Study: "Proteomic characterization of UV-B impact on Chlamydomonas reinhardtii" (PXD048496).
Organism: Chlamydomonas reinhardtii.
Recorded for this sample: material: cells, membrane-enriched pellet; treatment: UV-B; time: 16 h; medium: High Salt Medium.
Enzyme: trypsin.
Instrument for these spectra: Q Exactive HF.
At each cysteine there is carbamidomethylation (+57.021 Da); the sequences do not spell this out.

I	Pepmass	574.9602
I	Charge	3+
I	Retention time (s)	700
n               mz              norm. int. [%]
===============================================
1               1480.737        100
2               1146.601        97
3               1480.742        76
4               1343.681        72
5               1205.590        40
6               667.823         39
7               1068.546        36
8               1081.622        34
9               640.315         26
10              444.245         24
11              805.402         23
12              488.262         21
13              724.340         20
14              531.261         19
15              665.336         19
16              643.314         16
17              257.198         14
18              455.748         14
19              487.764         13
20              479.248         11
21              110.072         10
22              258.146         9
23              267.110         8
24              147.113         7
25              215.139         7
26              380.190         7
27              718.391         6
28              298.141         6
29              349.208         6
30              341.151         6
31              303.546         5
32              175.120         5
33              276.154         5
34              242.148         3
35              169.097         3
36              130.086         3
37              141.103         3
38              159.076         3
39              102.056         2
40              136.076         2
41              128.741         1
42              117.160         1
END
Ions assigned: y1 147.113 | y2 276.154 | y4 444.245 | y12 1343.681 | y13 1480.737 | y14^2+ 805.402 | b3 380.190 | b11^2+ 640.315 | y1-NH3 130.086 | y2-H2O 258.146 | a2 215.139 | int PAE 298.141 | Imm-E 102.056 | Imm-H 110.072
Best match: LEHGEVIRDETPAEK (confidence 99%)
PTMs: none; Chemical formula: C73H119N21O27; Intensity explained: 37%; Cleavages seen: 6 of 14; From protein: Uncharacterized protein (CHLRE_16g688050v5, A0A2K3CUK8); Taxon: Chlamydomonas reinhardtii; Neutral mass: 1721.859 Da; Stretches of unproven order: G4-T11, P12-A13